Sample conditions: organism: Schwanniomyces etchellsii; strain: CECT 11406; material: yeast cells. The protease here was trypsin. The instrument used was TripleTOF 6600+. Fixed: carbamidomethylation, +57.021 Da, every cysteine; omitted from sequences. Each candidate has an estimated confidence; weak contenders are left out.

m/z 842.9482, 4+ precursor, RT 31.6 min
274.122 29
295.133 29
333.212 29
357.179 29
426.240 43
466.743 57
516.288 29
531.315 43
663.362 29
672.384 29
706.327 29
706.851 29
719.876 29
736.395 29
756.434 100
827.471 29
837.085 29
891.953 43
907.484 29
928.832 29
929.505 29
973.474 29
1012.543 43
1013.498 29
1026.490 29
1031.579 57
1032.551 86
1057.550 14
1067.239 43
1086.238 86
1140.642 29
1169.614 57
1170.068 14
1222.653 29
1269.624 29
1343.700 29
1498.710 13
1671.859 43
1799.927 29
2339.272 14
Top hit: LGGEDLPHIVPQSLIQSIEDSKNAAPQPTVSK
Assignment confidence: 90%
Mods: none; Chemical formula: C147H242N40O50; Mass error: +0.4 ppm; Explained intensity: 47%; Bond coverage: 13 of 31; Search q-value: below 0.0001; Residues whose order the peaks leave open: L1-E4, D5-L6, P7-I9, P11-S13, S17-S21, N23-A24, P26-Q27, P28-T29, V30-K32
Marked peaks: 756.434 -> y7, 466.743 -> b9^2+, 1169.614 -> y22^2+, 531.315 -> y5, 891.953 -> y17-17^2+, 1012.543 -> y10, 1671.859 -> y16, 333.212 -> y3, 357.179 -> b4, 516.288 -> b10^2+, 672.384 -> int. PHIVPQ, 719.876 -> b14-18^2+, 827.471 -> y8, 928.832 -> y26^3+, 1140.642 -> y11, 1343.700 -> b13, 1799.927 -> y17